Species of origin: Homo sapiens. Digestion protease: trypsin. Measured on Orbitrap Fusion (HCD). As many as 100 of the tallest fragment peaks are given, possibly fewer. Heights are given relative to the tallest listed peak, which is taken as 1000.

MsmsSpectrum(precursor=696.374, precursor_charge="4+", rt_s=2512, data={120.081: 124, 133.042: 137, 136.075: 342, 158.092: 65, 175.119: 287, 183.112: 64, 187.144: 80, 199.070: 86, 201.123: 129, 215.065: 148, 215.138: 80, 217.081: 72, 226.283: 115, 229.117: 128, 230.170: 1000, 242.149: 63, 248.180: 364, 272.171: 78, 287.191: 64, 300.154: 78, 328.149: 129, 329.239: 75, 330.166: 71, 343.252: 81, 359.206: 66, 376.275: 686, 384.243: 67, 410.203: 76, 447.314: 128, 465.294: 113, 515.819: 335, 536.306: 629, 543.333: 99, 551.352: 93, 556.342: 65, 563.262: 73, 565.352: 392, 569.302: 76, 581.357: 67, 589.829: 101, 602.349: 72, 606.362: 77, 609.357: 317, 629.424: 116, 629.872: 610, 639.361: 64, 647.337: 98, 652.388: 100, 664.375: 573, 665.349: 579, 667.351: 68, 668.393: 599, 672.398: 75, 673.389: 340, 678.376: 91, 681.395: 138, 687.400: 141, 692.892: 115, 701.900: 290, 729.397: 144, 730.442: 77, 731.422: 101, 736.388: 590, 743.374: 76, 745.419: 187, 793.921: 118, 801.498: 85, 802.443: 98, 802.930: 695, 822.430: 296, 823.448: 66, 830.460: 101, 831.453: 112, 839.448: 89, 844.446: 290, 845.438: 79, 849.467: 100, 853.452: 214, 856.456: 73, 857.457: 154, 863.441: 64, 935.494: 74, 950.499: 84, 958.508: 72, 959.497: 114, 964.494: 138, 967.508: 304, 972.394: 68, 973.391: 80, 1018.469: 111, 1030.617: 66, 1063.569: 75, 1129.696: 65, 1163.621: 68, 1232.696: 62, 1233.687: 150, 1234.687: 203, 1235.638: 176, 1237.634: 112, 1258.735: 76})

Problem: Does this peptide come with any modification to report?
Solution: Yes, record a TMT 6/10/11-plex tag on the N-terminus, a TMT 6/10/11-plex tag on K1, carbamidomethylation on C18 and a TMT 6/10/11-plex tag on K19.

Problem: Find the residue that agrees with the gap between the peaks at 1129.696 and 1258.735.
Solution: The separation is 129.039, consistent with glutamate (E) at residue mass 129.043.

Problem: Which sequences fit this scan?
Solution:
1. (tmt)-K(tmt)VNETVESGSDTLDLAEC(cam)K(tmt) (confident)

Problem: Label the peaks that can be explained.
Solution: 133.042 -> Imm-C(cam) | 183.112 -> TV-H2O internal | 187.144 -> TL-CO internal | 199.070 -> ES-H2O internal | 201.123 -> TV internal | 215.138 -> TL internal | 217.081 -> ES internal | 229.117 -> VE internal | 230.170 -> cleaved tag | 300.154 -> DLA internal | 330.166 -> ETV internal | 376.275 -> y1 | 465.294 -> b4++ | 515.819 -> b5++ | 536.306 -> y2 | 556.342 -> b6-H2O++ | 565.352 -> b6++ | 629.872 -> b7++ | 647.337 -> y9++ | 665.349 -> y3 | 673.389 -> b8++ | 692.892 -> b9-H2O++ | 701.900 -> b9++ | 736.388 -> y4 | 745.419 -> b10++ | 793.921 -> b11-H2O++ | 802.930 -> b11++ | 831.453 -> y5-H2O | 844.446 -> b12-H2O++ | 849.467 -> y5 | 853.452 -> b12++ | 958.508 -> b14-H2O++ | 964.494 -> y6 | 967.508 -> b14++ | 1129.696 -> b6 | 1258.735 -> b7

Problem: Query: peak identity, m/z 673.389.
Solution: That peak, m/z 673.389, is b8++: the first 8 residues (KVNETVES), charge 2+.

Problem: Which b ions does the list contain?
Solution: b4, b5, b6, b7, b8, b9, b10, b11, b12 and b14.